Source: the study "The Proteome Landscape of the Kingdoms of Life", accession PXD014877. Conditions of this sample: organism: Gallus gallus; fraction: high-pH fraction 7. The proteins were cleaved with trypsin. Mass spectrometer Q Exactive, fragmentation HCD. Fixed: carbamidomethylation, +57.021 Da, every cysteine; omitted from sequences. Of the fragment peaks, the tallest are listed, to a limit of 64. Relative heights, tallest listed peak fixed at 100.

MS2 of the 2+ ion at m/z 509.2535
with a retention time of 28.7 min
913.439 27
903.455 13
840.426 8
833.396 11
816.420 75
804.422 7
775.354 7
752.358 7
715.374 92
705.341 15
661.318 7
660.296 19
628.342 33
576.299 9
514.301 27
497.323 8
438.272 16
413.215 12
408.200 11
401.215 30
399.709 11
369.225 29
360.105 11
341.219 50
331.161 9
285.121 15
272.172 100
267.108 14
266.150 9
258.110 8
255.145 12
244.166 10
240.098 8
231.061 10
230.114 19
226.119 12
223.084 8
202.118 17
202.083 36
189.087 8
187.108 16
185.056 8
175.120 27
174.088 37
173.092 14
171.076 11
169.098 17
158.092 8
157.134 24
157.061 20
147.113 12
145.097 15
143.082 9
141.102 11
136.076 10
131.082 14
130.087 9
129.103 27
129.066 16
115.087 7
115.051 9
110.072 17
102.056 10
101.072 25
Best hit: NSTSNIEPR
ID confidence: very strong
Theoretical neutral mass: 1016.4887 Da
Mass error: +3.7 ppm
Backbone bonds with an ion: 8 of 8
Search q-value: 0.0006
From protein: non-specific serine/threonine protein kinase (MAP4K4, A0A8V0YKK3)
Protein positions: 734-742
Protein's organism: Gallus gallus
Precursor neutral mass: 1016.492 Da
What each peak is:
913.439 27 unassigned
903.455 13 y8
840.426 8 unassigned
833.396 11 unassigned
816.420 75 y7
804.422 7 unassigned
775.354 7 unassigned
752.358 7 unassigned
715.374 92 y6
705.341 15 unassigned
661.318 7 unassigned
660.296 19 unassigned
628.342 33 y5
576.299 9 unassigned
514.301 27 y4
497.323 8 unassigned
438.272 16 unassigned
413.215 12 unassigned
408.200 11 unassigned
401.215 30 y3
399.709 11 y7-H2O^2
369.225 29 unassigned
360.105 11 unassigned
341.219 50 unassigned
331.161 9 unassigned
285.121 15 b3-H2O
272.172 100 y2
267.108 14 unassigned
266.150 9 unassigned
258.110 8 unassigned
255.145 12 y2-NH3
244.166 10 unassigned
240.098 8 unassigned
231.061 10 unassigned
230.114 19 unassigned
226.119 12 unassigned
223.084 8 unassigned
202.118 17 unassigned
202.083 36 b2
189.087 8 int. ST
187.108 16 unassigned
185.056 8 b2-NH3
175.120 27 y1
174.088 37 a2
173.092 14 unassigned
171.076 11 int. ST-H2O
169.098 17 unassigned
158.092 8 y1-NH3
157.134 24 unassigned
157.061 20 unassigned
147.113 12 unassigned
145.097 15 unassigned
143.082 9 unassigned
141.102 11 unassigned
136.076 10 unassigned
131.082 14 unassigned
130.087 9 unassigned
129.103 27 unassigned
129.066 16 unassigned
115.087 7 unassigned
115.051 9 unassigned
110.072 17 unassigned
102.056 10 immonium E
101.072 25 unassigned